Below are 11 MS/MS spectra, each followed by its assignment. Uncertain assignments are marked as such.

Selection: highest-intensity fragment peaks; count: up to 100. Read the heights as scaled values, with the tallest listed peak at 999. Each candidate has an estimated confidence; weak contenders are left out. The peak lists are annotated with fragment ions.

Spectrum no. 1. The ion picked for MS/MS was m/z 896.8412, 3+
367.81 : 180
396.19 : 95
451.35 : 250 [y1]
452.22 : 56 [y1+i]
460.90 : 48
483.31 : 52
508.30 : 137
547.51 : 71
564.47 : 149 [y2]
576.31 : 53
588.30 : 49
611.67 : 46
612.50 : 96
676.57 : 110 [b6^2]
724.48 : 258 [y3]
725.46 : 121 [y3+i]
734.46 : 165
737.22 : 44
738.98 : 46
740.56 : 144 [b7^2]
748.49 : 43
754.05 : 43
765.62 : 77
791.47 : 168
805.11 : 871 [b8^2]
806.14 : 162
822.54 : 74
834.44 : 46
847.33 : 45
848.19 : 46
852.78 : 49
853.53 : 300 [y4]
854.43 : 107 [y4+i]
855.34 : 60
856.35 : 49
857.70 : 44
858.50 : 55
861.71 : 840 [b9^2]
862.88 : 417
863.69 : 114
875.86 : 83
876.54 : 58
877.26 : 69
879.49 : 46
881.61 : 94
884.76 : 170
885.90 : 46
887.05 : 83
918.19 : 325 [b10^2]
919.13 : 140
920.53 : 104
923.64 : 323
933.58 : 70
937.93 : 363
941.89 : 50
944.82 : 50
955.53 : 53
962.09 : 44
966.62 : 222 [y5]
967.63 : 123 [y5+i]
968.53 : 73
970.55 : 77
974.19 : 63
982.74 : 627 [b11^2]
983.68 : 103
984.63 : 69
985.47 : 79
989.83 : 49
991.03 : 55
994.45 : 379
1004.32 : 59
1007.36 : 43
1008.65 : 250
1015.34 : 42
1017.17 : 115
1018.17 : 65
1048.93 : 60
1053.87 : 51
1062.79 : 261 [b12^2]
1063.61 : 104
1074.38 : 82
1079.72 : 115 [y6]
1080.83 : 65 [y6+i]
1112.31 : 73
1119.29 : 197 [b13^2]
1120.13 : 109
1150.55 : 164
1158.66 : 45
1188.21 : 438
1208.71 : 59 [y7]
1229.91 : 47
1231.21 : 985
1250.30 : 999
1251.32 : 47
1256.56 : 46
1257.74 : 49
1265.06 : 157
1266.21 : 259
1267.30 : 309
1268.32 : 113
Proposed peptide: (tmtpro)-K(tmtpro)EVQEEQEILEC(cam)LK(tmtpro) at M+1
Chance of being right: 80%

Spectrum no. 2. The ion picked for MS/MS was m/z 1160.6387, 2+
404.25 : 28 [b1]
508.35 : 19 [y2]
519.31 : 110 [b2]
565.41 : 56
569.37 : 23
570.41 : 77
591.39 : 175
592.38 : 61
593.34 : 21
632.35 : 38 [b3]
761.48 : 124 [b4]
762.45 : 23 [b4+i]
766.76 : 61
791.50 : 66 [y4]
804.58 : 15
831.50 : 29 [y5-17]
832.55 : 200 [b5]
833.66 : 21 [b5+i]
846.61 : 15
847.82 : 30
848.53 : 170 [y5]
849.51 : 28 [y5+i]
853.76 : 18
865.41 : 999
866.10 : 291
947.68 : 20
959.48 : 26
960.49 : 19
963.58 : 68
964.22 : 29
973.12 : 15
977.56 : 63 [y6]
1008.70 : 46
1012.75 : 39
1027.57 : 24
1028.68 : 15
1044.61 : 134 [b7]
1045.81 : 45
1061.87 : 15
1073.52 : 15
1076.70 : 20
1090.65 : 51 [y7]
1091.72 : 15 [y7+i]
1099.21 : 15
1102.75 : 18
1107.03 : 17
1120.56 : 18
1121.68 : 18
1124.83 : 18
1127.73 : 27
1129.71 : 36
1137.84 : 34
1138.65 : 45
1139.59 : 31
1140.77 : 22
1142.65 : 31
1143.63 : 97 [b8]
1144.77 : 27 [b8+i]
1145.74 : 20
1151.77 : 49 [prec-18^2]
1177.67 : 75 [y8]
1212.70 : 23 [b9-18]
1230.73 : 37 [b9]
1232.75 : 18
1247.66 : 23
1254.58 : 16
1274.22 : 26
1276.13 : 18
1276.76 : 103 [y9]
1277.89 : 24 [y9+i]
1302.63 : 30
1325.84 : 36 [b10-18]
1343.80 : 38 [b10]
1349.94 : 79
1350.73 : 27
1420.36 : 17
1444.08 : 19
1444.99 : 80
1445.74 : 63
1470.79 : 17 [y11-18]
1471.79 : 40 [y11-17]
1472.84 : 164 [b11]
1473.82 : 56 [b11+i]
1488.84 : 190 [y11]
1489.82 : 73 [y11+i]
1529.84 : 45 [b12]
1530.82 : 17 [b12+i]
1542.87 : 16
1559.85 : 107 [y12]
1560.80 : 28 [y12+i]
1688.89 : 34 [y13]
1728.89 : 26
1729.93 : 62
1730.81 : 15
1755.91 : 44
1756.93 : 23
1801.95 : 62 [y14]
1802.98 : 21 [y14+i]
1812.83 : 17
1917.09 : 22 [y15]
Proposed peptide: (tmtpro)-VDIEAPDVSLEGPE(cam)GK(tmtpro)
Chance of being right: 70%

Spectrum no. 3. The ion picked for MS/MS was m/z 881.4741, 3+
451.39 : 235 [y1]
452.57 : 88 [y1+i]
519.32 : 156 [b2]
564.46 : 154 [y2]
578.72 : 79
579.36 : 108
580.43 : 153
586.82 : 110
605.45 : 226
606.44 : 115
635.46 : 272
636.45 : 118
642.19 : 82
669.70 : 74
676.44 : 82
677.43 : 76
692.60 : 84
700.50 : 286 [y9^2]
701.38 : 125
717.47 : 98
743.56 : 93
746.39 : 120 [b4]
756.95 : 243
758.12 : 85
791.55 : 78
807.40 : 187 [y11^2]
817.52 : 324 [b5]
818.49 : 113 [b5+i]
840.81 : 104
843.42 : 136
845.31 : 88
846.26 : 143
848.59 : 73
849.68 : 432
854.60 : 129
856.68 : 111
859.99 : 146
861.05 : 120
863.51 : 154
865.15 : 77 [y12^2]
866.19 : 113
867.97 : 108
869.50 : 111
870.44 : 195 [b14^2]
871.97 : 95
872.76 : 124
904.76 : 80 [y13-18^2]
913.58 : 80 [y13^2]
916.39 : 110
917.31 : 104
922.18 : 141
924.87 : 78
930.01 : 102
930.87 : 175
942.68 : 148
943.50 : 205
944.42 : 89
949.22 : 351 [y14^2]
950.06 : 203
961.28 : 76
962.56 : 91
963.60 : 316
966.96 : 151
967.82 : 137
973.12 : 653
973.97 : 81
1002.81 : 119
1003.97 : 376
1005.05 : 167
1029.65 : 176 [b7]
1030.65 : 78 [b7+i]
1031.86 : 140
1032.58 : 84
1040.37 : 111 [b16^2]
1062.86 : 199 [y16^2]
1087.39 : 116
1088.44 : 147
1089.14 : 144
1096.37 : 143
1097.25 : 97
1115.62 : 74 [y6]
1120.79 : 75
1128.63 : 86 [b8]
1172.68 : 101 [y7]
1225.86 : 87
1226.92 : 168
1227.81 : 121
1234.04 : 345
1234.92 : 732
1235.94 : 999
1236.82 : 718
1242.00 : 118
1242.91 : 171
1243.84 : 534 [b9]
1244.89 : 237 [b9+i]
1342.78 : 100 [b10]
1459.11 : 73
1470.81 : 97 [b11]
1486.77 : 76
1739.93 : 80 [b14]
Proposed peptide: (tmtpro)-VDINAPDVDVQGPDW(ox)HLK(tmtpro)
Chance of being right: 40%
Runners-up: (tmtpro)-VDINAPDVDVQGPDWH(ox)LK(tmtpro) (30%)
The doubt is over which residue is modified.

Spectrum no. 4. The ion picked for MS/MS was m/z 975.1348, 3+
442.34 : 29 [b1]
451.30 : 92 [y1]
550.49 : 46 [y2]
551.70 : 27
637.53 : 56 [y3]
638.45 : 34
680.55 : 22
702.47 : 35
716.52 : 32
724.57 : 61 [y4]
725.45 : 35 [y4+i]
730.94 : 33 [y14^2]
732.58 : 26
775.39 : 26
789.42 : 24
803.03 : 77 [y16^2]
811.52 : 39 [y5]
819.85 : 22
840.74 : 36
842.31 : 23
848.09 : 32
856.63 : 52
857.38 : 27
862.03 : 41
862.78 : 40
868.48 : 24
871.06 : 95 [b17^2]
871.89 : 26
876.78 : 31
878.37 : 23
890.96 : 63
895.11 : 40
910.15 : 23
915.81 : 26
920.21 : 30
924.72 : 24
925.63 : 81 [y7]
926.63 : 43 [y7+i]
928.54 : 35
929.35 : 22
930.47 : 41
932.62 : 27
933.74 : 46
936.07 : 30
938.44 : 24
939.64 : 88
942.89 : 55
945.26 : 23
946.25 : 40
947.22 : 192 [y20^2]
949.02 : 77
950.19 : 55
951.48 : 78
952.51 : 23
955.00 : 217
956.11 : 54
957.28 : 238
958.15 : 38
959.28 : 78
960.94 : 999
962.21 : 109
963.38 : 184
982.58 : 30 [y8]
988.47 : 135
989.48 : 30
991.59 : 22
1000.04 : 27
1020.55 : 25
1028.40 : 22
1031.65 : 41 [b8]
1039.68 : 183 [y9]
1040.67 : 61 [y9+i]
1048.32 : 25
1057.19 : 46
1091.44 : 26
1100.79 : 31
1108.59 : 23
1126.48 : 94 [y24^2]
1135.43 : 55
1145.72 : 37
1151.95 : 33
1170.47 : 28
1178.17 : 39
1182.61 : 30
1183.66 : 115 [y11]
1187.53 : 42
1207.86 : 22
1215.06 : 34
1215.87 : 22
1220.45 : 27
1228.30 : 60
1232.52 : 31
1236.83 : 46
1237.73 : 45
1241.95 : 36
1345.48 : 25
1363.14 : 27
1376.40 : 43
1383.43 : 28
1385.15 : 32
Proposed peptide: (tmtpro)-HSSGGGSR(cit)GGSSSGGGYGSGGGGSSSVK(tmtpro)
Chance of being right: 90%
Source protein: Keratin, type II cytoskeletal 2 epidermal (KRT2, P35908); Protein positions: 596-623; Organism: Homo sapiens

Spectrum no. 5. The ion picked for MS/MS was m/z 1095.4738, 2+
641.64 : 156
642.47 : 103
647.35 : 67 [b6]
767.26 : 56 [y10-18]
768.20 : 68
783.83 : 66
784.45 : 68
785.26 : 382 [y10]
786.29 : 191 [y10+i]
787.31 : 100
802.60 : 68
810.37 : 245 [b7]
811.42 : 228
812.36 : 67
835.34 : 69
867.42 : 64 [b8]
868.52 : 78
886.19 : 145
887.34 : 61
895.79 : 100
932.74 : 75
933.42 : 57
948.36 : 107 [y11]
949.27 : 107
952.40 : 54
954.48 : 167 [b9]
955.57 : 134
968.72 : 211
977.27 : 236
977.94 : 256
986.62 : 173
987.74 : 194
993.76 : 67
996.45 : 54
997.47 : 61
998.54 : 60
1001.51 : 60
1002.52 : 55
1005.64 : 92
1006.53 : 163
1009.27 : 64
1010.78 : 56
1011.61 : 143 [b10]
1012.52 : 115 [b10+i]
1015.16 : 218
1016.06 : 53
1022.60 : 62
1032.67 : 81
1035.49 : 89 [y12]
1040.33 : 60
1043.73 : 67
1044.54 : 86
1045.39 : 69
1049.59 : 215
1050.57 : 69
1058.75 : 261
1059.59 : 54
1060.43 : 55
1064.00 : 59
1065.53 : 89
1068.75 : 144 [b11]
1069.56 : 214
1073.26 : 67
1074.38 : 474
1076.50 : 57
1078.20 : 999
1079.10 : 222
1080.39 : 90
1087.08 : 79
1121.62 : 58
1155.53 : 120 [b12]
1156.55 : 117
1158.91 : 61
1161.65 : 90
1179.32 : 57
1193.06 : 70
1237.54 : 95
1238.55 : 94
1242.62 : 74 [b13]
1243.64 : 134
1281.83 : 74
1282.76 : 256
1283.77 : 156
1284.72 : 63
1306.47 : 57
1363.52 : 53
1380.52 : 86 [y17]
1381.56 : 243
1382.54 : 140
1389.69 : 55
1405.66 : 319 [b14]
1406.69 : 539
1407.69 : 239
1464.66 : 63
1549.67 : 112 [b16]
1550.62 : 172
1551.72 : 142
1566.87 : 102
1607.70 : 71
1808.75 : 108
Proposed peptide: (tmtpro)-GGGGGGYGSGGSSYGSGGGSYGSG
Chance of being right: 90%
Source protein: Keratin, type II cytoskeletal 1 (KRT1, P04264); Protein positions: 519-542; Organism: Homo sapiens

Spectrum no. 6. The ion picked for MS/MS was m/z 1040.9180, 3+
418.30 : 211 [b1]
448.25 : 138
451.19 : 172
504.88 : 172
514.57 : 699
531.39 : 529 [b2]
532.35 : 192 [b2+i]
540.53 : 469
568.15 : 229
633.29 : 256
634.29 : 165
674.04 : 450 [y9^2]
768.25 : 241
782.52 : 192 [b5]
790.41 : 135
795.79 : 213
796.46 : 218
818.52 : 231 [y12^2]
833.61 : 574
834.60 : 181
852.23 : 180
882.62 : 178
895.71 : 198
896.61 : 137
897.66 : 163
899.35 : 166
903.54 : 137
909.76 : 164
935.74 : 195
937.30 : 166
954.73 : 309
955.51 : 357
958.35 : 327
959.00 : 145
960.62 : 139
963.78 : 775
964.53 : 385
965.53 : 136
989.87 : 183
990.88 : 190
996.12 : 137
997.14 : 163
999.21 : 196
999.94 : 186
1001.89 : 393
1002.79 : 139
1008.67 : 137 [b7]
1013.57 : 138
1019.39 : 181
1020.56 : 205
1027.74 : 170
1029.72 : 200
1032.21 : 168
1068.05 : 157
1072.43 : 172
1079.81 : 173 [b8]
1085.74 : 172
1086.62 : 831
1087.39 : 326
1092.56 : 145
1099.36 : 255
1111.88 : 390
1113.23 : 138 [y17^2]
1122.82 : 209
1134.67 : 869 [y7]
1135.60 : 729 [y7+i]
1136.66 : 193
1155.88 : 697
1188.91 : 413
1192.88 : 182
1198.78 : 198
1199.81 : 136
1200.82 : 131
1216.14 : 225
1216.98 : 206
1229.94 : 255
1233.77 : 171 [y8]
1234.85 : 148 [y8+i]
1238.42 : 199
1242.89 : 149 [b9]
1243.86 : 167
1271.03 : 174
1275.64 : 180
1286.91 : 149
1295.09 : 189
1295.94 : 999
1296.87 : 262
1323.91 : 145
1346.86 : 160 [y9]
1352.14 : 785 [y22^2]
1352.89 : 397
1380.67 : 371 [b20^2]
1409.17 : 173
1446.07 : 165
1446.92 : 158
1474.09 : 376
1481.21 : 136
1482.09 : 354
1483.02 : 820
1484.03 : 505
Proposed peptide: (tmtpro)-ILPPGLLAYLESSDLVPEK(tmtpro)DADR at M+1
Chance of being right: 99%
Source protein: DnaJ homolog subfamily C member 13 (DNAJC13, O75165); Protein positions: 655-677; Organism: Homo sapiens

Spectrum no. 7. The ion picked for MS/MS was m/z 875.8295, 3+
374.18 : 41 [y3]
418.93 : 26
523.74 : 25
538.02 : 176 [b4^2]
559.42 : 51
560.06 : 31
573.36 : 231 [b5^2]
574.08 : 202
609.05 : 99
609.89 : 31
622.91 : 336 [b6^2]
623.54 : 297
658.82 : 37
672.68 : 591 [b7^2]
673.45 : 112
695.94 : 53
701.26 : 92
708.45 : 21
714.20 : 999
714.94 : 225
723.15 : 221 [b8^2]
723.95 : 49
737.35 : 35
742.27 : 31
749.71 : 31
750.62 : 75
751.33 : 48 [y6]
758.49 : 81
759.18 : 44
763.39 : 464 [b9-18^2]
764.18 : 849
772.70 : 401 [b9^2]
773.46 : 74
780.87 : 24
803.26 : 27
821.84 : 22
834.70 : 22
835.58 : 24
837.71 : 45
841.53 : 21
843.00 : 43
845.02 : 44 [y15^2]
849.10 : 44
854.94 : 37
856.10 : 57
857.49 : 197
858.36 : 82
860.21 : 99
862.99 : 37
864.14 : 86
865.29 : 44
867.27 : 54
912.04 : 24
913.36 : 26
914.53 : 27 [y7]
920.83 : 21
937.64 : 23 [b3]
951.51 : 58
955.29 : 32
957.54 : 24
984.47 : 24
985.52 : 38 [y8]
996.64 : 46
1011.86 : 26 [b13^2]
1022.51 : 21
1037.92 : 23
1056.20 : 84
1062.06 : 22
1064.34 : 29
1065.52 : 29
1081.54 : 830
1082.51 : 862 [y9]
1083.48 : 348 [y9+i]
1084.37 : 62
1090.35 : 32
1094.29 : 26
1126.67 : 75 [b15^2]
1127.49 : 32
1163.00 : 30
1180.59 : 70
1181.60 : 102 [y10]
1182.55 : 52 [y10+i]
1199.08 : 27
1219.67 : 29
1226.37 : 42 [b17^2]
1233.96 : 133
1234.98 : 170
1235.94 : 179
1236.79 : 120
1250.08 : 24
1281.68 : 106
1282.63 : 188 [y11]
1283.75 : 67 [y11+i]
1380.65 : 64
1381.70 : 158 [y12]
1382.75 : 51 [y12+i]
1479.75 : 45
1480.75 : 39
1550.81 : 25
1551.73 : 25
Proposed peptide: (tmtpro)-K(tmtpro)VTHAVVTVPAYFN(deam)DAQR
Chance of being right: 85%
Source protein: Endoplasmic reticulum chaperone BiP (HSPA5, P11021); Protein positions: 164-181; Organism: Homo sapiens

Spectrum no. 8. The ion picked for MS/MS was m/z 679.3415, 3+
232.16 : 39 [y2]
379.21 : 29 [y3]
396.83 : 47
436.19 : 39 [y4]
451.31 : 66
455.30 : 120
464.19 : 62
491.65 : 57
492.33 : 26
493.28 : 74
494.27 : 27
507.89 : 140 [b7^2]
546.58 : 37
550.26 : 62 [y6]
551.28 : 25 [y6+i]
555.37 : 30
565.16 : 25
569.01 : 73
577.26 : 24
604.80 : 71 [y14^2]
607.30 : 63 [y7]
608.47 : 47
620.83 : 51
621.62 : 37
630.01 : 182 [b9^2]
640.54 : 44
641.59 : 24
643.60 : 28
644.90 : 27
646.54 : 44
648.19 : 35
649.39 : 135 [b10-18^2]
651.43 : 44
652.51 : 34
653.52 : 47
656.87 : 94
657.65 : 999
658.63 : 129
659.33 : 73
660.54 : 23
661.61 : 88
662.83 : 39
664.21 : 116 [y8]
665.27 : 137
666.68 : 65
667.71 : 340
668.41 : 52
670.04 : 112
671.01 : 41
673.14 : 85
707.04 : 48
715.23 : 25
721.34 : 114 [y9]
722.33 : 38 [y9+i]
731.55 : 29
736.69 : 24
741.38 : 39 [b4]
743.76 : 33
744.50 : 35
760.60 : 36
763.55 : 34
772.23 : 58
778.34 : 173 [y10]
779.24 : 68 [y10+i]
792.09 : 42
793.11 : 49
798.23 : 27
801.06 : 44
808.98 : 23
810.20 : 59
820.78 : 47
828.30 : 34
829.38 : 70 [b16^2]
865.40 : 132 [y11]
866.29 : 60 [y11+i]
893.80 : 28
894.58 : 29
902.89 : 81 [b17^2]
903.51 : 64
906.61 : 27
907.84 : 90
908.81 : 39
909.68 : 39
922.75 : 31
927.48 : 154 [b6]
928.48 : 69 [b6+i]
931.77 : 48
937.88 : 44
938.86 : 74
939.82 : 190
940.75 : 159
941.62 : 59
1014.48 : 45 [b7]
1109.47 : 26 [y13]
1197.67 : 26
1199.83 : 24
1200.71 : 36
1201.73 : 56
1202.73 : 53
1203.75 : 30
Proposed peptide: (tmtpro)-TSFTSVSR(cit)SGGGGGGGFGR
Chance of being right: 90%
Source protein: Keratin, type II cytoskeletal 5 (KRT5, P13647); Protein positions: 30-48; Organism: Homo sapiens

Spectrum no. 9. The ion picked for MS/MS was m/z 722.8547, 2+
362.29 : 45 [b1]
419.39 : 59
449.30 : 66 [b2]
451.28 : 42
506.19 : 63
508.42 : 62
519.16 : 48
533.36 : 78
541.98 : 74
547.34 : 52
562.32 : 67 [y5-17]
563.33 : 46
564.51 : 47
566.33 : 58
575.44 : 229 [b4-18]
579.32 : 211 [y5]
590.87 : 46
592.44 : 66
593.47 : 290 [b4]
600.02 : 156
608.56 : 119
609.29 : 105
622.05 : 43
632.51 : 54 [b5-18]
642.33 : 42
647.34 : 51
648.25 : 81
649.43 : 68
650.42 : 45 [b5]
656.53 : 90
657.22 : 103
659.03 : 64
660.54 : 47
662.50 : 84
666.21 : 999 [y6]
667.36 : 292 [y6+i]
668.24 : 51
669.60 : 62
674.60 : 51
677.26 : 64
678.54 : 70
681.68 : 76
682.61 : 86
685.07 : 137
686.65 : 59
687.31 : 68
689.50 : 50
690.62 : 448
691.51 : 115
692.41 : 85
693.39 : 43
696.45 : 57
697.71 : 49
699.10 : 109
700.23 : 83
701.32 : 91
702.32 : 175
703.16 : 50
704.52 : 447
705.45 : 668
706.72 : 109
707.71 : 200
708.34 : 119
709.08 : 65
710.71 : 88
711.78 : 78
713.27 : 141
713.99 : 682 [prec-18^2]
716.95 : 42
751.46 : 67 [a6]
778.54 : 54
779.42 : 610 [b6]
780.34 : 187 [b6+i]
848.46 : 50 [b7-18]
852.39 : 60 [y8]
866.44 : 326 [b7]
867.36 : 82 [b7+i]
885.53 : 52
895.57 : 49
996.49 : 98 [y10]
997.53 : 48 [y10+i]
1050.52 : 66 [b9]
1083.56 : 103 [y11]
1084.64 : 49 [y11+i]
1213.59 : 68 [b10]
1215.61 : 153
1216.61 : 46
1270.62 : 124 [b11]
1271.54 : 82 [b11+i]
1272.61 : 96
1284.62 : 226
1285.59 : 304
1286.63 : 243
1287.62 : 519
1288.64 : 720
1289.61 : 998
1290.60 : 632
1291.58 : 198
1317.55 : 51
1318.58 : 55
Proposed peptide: (tmtpro)-GSGSGQ(deam)SPSYGR
Chance of being right: 99%
Source protein: Hornerin (HRNR, Q86YZ3); Protein positions: 897-908; Organism: Homo sapiens

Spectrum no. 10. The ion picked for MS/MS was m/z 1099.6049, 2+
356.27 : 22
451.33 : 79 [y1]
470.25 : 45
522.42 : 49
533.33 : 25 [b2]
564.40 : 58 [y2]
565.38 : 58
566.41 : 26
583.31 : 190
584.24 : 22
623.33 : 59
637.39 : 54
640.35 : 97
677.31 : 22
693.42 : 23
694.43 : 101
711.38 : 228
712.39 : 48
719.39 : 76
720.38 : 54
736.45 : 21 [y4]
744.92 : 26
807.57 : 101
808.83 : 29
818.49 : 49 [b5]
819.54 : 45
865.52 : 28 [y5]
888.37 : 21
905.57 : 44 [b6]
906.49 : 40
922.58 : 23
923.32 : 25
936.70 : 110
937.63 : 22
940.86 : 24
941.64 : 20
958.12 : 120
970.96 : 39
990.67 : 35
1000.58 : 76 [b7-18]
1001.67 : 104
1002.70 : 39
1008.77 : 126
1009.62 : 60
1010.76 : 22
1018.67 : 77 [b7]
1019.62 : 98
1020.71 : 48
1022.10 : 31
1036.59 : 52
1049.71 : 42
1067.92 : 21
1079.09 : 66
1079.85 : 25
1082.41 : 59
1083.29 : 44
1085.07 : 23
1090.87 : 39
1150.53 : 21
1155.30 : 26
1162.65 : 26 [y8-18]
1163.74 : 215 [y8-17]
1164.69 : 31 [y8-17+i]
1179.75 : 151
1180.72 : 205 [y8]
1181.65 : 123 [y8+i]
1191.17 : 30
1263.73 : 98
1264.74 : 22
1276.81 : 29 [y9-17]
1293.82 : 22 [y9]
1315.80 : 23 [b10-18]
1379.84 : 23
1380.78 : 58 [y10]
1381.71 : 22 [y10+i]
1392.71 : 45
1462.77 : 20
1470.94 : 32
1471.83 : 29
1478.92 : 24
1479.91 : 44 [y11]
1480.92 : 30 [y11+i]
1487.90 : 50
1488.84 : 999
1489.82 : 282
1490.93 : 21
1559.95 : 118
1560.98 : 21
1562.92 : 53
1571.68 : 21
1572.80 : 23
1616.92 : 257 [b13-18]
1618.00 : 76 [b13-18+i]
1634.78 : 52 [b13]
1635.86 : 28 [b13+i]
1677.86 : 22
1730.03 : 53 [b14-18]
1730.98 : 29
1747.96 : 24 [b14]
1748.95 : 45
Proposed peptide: (tmtpro)-VEADVSLPSMQ(deam)GDLK(tmtpro)
Chance of being right: 99%
Source protein: Protein AHNAK2 (AHNAK2, Q8IVF2); Organism: Homo sapiens

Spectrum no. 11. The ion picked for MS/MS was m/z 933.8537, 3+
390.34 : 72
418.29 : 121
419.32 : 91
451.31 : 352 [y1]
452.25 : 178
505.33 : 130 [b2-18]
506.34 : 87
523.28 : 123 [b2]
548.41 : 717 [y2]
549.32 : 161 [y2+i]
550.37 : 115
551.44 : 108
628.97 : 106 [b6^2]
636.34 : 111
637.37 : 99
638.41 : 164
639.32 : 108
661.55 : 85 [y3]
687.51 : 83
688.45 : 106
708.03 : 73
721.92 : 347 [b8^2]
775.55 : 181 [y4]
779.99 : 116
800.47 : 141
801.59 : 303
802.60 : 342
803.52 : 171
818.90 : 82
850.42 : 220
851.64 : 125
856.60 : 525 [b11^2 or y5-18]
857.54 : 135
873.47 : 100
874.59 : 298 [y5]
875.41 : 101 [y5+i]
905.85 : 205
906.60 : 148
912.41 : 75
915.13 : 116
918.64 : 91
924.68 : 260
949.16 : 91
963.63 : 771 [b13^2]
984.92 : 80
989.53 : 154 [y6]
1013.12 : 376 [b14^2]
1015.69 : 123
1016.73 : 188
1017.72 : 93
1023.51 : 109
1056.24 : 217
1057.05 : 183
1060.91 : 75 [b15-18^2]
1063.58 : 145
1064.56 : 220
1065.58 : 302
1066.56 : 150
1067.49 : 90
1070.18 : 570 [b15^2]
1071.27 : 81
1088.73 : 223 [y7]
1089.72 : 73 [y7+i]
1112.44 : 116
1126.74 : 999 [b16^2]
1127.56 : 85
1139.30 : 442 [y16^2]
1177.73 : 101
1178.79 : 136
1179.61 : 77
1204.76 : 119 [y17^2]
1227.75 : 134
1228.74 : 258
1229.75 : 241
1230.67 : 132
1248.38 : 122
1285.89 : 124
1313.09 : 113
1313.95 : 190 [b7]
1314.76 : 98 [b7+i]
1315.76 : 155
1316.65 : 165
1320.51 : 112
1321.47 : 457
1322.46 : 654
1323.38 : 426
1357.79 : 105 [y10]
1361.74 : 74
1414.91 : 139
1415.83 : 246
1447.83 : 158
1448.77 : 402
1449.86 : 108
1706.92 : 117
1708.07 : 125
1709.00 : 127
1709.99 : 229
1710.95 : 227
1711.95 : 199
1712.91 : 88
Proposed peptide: (tmtpro)-SMPGFK(tmtpro)GEGPDVDVNLPK(tmtpro)
Chance of being right: 99%
Source protein: Neuroblast differentiation-associated protein AHNAK (AHNAK, Q09666); Organism: Homo sapiens

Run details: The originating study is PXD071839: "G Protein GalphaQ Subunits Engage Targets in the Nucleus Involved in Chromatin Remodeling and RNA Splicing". Origin (species): Homo sapiens. Biotin labeling (500 µM, 1 h), streptavidin pulldown, on-bead trypsin digestion, TMT10plex labeling, high-pH reversed-phase fractionation into 8 fractions; nano-LC C18 on Orbitrap Fusion with multinotch SPS-MS3; Proteome Discoverer 2.4. Enzymatic digestion was performed using trypsin. Recorded with CID fragmentation (instrument: Orbitrap Fusion). Low-resolution MS/MS; allow 0.5 m/z on fragment masses.